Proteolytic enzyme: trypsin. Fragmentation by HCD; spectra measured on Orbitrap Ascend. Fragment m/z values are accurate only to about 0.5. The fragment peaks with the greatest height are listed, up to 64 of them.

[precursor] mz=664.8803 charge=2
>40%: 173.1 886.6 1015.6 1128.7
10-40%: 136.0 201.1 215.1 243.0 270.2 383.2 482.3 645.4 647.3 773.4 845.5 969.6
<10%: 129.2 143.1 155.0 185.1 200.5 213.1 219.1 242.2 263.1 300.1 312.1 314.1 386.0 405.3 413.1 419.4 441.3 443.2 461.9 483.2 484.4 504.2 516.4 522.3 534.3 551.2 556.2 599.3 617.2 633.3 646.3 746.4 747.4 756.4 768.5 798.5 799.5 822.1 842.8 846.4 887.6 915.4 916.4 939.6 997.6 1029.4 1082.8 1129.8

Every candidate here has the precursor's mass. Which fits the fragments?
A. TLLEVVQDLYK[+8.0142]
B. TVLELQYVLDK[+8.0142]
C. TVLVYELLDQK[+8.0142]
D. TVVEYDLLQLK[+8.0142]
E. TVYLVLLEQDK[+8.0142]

B, that is, TVLELQYVLDK[+8.0142]. Counting the matched b and y ions gives 4 for A, 13 for B, 7 for C, 6 for D and 5 for E.

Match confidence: 0.99
Peak annotations: y1 at 155.0; y2 at 270.2; y3 at 383.2; y4 at 482.3; y5 at 645.4; y6 at 773.4; y7 at 886.6; y8 at 1015.6; y9 at 1128.7; b2 at 201.1; b3 at 314.1; b4 at 443.2; y6-NH3 at 756.4; y8-H2O at 997.6; a2 at 173.1; imm. Y at 136.0; y4 iso1 at 483.2; y5 iso1 at 646.3; y7 iso1 at 887.6; y9 iso1 at 1129.8